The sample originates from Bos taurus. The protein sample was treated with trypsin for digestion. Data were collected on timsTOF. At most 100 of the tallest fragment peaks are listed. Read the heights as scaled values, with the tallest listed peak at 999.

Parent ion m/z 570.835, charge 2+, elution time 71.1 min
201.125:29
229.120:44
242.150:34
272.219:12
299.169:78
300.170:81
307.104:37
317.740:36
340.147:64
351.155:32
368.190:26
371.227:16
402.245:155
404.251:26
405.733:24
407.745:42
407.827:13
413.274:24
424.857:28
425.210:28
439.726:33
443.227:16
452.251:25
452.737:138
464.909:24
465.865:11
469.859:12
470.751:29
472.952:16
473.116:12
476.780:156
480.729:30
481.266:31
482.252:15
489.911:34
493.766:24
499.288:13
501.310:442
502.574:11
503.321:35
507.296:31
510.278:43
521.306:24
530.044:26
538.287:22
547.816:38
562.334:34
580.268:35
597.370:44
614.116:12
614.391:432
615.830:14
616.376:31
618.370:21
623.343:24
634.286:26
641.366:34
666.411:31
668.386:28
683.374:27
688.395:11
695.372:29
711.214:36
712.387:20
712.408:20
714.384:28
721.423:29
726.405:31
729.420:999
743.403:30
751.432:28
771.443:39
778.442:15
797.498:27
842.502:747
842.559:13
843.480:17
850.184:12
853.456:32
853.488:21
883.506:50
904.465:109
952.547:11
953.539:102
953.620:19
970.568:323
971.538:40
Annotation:
int(LQ)	242.150
b3	299.169
y3	402.245
y8-H2O++	476.780
y4	501.310
y5-NH3	597.370
y5	614.391
b6-NH3	623.343
y6-NH3	712.387
b7-H2O	721.423
y6	729.420
y7	842.502
y8-H2O	952.547
y8-NH3	953.539
y8	970.568
Potential peptides:
1. GLQLDLVNIR, 99%
PTMs: none | Elemental formula: C50H89N15O15 | Monoisotopic mass: 1139.6663 Da | Intensity explained: 62% | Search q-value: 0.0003 | Protein: Centromere protein F (CENPF, A0AAA9SYD6) | Organism: Bos taurus | Neutral mass: 1139.655 Da | Residues whose order the peaks leave open: G1-L2, N8-R10